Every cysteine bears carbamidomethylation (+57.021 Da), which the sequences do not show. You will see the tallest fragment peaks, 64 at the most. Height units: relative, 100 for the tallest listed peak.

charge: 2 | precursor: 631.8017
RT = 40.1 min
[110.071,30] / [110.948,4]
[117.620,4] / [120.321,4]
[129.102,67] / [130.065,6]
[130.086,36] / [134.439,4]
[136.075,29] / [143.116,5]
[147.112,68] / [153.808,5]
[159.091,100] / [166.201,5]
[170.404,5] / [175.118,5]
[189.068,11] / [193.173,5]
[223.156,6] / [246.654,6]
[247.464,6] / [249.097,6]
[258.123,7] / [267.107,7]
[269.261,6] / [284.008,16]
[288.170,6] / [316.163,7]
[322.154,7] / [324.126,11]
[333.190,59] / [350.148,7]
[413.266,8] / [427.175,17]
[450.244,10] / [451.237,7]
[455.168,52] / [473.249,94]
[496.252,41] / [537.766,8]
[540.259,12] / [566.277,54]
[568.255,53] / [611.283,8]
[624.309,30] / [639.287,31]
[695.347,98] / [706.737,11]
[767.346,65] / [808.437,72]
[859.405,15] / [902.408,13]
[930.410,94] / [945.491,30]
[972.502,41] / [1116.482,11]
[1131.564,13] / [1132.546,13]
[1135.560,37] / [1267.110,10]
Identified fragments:
147.112,y1 +K
333.190,y2 +W
496.252,y3 +Y
624.309,y4 +Q
695.347,y5 +A
808.437,y6 +L
945.491,y7 +H
473.249,y7²⁺
537.766,y8²⁺ +E
1131.564,y9 +G
566.277,y9²⁺
189.068,b2 +MG
455.168,b4 +EH
568.255,b5 +L
639.287,b6 +A
767.346,b7 +Q
930.410,b8 +Y
1116.482,b9 +W
129.102,y1-H2O
130.086,y1-NH3
316.163,y2-NH3
427.175,a4
540.259,a5
902.408,a8
249.097,internal EH-H2O
267.107,internal EH
322.154,internal YW-CO
324.126,internal GEH
350.148,internal YW
450.244,internal HLAQ
110.071,Imm-H
136.075,Imm-Y
159.091,Imm-W
Peptide: MGEHLAQYWK
Posterior probability: 99%
Not ruled out: none
Chemical formula: C58H83N15O15S; Calculated monoisotopic mass: 1261.5914 Da; Neutral mass: 1261.589 Da; Stretches of unproven order: none

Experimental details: In terms of species, the sample is from Homo sapiens. Fragmentation by HCD.